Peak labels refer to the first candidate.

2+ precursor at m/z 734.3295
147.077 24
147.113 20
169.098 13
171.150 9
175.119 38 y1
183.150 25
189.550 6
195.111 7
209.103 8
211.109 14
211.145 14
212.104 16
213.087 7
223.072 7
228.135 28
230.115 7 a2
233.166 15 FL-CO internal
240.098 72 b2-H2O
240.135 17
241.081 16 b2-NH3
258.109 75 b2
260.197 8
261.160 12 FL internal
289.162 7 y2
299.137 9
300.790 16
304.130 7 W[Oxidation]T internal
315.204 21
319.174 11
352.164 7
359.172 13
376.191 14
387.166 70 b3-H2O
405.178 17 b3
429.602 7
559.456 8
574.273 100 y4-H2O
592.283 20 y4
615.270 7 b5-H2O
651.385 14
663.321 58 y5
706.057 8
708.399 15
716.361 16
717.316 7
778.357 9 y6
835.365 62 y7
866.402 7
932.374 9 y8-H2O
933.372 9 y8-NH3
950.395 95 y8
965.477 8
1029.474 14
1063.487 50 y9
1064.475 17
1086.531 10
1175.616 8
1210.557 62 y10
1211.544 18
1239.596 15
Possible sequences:
#1 EQFLDGDAW[Oxidation]TNR: 75%
#2 something unlisted: 25%
Observed mass: 1466.644 Da

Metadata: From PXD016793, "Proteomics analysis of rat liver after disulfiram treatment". Origin (species): Rattus norvegicus. Sample details: strain: Sprague-Dawley; material: liver; treatment: disulfiram; dose: 100 mg/kg body weight; medium: standard diet; time: 12 weeks. The peptides come from proteins digested with trypsin. The fragmentation method was HCD, and the measurements were made on Q Exactive.